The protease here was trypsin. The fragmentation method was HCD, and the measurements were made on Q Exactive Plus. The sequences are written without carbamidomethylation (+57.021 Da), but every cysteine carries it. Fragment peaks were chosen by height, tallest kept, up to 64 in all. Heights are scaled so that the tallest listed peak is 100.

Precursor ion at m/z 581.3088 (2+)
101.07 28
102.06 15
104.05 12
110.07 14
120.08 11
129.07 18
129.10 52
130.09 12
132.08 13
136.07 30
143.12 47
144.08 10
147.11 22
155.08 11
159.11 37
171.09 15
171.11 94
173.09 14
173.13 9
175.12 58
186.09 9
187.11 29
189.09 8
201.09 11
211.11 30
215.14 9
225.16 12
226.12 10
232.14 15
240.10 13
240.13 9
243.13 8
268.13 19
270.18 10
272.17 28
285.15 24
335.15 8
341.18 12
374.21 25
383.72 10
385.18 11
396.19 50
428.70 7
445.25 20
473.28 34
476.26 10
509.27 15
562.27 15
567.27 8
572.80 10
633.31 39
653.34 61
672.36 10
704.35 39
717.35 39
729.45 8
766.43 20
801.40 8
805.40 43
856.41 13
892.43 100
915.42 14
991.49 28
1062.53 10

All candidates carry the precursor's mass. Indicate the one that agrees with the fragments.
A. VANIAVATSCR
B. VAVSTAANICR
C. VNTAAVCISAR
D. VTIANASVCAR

Option B: VAVSTAANICR.

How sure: secure
Fragment assignments: 143.12 (a2) | 171.11 (b2) | 175.12 (y1) | 270.18 (b3) | 335.15 (y2) | 562.27 (y4) | 633.31 (y5) | 704.35 (y6) | 805.40 (y7) | 892.43 (y8) | 991.49 (y9) | 1062.53 (y10)